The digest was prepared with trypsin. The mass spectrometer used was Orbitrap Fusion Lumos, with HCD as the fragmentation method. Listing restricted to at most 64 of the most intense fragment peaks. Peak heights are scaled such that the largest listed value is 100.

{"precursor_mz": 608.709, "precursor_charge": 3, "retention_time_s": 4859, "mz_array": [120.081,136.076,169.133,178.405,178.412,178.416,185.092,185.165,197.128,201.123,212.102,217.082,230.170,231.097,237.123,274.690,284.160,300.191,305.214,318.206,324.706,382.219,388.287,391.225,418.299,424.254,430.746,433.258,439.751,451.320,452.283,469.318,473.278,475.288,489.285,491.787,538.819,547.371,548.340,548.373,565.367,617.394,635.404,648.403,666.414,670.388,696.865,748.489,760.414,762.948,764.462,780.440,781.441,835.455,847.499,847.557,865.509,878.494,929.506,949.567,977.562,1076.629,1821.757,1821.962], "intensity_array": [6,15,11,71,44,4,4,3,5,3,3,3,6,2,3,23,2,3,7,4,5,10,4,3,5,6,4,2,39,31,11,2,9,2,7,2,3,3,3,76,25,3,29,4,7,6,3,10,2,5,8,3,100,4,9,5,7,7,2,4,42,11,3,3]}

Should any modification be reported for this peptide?
Yes, report a TMTpro tag on the N-terminus and a TMTpro tag on K11.

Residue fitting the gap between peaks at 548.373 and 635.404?
They sit 87.031 apart, and that matches serine (S) (residue mass 87.032).

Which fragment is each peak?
{"451.320": "y(1) +K(tmtpro)", "548.373": "y(2) +P", "274.690": "y(2)++", "635.404": "y(3) +S", "318.206": "y(3)++", "748.489": "y(4) +L", "847.557": "y(5) +V", "452.283": "b(1) +(tmtpro)-F", "565.367": "b(2) +I", "666.414": "b(3) +T", "781.441": "b(4) +D", "878.494": "b(5) +P", "977.562": "b(6) +V", "1076.629": "b(7) +V", "617.394": "y(3)-H2O", "648.403": "b(3)-H2O", "949.567": "a(6)", "169.133": "internal-PV-CO", "185.092": "internal-SP", "197.128": "internal-PV", "201.123": "internal-LS", "217.082": "internal-TD", "300.191": "internal-VLS", "120.081": "immonium F", "305.214": "cleaved tag"}

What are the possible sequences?
#1 (tmtpro)-FITDPVVLSPK(tmtpro) | 99%

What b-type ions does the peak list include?
b1, b2, b3, b4, b5, b6 and b7.

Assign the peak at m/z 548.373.
The ion observed at m/z 548.373 is y(2). It represents the last 2 residues (PK), charge 1+.

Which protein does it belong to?
Inosine-5'-monophosphate dehydrogenase 2 (IMPDH2, P12268), residues 114 to 124.

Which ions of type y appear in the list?
y1, y2, y3, y4 and y5.